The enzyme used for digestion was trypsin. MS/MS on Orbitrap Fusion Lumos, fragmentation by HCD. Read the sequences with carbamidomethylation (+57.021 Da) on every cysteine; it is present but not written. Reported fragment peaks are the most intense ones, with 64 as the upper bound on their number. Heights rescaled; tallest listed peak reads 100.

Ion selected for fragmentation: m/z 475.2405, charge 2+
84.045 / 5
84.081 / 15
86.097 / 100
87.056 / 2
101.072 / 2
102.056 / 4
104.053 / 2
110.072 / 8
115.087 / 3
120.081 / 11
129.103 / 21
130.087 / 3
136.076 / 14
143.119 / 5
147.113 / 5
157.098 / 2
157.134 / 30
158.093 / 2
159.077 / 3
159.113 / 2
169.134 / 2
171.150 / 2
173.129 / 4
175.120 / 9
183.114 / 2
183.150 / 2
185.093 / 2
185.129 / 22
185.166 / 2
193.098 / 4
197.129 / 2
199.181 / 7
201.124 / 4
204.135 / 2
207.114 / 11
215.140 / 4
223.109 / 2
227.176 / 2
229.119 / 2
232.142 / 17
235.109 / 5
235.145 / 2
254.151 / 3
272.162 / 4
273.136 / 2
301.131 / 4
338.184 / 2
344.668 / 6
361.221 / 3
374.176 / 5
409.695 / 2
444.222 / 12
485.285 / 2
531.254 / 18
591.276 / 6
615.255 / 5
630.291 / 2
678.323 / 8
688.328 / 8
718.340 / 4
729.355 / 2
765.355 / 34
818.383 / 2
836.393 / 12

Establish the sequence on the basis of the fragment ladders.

Precursor at m/z 475.2405 and 2+, hence neutral mass 948.466 Da.

y ions, from the C-terminus, starting at water plus a proton (19.018):
y1 175.120: +156.102 = R
y2 232.142: +57.022 = G
y4 444.222: +212.080 = perhaps D + P (order unknown)
y5 531.254: +87.032 = S
y6 678.323: +147.069 = F
y7 765.355: +87.032 = S
y8 836.393: +71.038 = A
The gap from the last y ion to the whole peptide (MH+) is 113.08, which corresponds to L/I

Here is the b series, read from the N-terminus and starting from a proton (1.007):
b2 185.129: +184.122 = perhaps A + L/I (order unknown)
b3 272.162: +87.033 = S
b? 718.340: +446.178 = an unassigned stretch
Remaining mass between the last b ion and MH+ - H2O: 213.12 = perhaps G + R, or N + V (order unknown)

Sequence with mass gaps: LASFS[212.080]GR. Leu and Ile weigh the same, so both are written L.

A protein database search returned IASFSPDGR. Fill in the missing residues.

212.080 Da is PD, whose residues add up to 212.080.
Calculated mass 948.466 Da; observed 948.466 Da.

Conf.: secure
Assigned peaks:
mz,ion
86.097,imm(L/I)
120.081,imm(F)
157.098,int. SP-CO
157.134,a2
158.093,y1-NH3
159.077,int. AS
175.120,y1
185.093,int. SP
185.129,b2
207.114,int. SF-CO
232.142,y2
235.109,int. SF
254.151,b3-H2O
272.162,b3
374.176,y7-H2O++
409.695,y8-H2O++
444.222,y4
531.254,y5
678.323,y6
718.340,b7
765.355,y7
818.383,y8-H2O
836.393,y8